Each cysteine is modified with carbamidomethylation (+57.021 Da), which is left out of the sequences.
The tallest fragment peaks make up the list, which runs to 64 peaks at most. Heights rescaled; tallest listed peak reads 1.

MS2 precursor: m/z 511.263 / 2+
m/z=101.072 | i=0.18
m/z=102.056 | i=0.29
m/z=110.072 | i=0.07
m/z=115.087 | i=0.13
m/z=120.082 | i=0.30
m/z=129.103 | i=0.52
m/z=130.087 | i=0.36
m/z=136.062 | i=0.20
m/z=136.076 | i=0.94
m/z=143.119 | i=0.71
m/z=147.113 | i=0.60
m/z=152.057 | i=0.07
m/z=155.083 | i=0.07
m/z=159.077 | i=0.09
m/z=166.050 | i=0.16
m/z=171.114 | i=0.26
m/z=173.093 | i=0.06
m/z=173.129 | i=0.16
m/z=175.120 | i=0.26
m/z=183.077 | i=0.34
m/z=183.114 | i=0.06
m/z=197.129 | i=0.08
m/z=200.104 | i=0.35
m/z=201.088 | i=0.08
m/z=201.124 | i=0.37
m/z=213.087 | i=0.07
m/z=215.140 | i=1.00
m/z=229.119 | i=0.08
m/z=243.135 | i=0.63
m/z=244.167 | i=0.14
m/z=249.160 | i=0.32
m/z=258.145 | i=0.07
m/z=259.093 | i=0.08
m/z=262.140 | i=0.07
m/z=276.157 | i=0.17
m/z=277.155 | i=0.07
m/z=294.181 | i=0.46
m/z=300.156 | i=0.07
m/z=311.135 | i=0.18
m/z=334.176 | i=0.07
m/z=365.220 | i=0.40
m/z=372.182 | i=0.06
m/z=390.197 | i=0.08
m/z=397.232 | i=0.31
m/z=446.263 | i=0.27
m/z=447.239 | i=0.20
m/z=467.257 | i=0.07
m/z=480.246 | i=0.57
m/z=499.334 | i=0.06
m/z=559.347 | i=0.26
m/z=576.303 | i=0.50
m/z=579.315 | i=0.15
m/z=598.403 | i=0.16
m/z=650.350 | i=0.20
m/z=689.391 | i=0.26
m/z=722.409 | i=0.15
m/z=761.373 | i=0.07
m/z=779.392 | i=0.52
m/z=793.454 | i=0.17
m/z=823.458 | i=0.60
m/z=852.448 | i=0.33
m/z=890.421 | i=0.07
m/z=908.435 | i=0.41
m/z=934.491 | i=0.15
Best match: IEEAVN[+0.9840]AFK [very high]
Formula: C46H72N10O16
Species: Homo sapiens
Observed mass: 1020.511 Da
Labelled peaks: imm(E) (102.056), imm(F) (120.082), y(1)-H2O (129.103), y(1)-NH3 (130.087), y(1) (147.113), a(2) (215.140), b(2) (243.135), y(2)-NH3 (277.155), y(2) (294.181), internal-EAV (300.156), y(3) (365.220), b(3) (372.182), y(7)++ (390.197), y(4) (480.246), y(5) (579.315), y(6) (650.350), y(7) (779.392), y(8)-H2O (890.421), y(8) (908.435)

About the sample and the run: This sample is of Homo sapiens origin. Recorded for this sample: material: cells; extract: HLA class I bound peptides (immunoprecipitation); fraction: SCX fraction 1. Fragmentation type: HCD.